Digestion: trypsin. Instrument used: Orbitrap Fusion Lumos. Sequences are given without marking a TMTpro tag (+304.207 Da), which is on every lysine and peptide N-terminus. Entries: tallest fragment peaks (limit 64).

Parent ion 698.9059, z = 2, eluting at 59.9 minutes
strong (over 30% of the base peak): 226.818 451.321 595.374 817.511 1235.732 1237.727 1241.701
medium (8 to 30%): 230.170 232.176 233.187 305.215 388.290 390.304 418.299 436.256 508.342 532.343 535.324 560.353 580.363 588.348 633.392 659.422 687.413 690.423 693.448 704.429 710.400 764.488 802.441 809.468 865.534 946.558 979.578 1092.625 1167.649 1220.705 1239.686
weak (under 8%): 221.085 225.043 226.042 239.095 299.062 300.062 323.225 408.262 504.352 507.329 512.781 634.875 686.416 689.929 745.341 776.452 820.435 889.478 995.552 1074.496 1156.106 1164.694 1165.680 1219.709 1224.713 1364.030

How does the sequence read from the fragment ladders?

The precursor ion (m/z 698.9059, charge 2+) has a neutral mass of 1395.797 Da.

y fragments, read from the C-terminus, starting with one water and one proton (19.018):
y1 451.321: +432.303 = K(+304.21)
y2 508.342: +57.021 = G
y3 595.374: +87.032 = S
y4 710.400: +115.026 = D
y5 809.468: +99.068 = V
y6 995.552: +186.084 = W
End of the y ladder to MH+: 401.25 = P with the terminal +304.21

For the b series, read from the N-terminus and start from a proton (1.007):
b2 588.348: +587.341 = possibly P + W, after taking off the terminal +304.21 (order not shown)
b3 687.413: +99.065 = V
b4 802.441: +115.028 = D
b5 889.478: +87.037 = S
Between the last b ion and the whole peptide (MH+ - H2O): 489.32 = possibly G + K(+304.21) (order not shown)

PWVDSGK is the matched peptide, and its calculated mass is 1395.801 Da.

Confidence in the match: 0.99
Fragment matches: 451.321 y1 | 508.342 y2 | 595.374 y3 | 710.400 y4 | 809.468 y5 | 995.552 y6 | 588.348 b2 | 687.413 b3 | 802.441 b4 | 889.478 b5 | 560.353 a2 | 659.422 a3 | 305.215 cleaved tag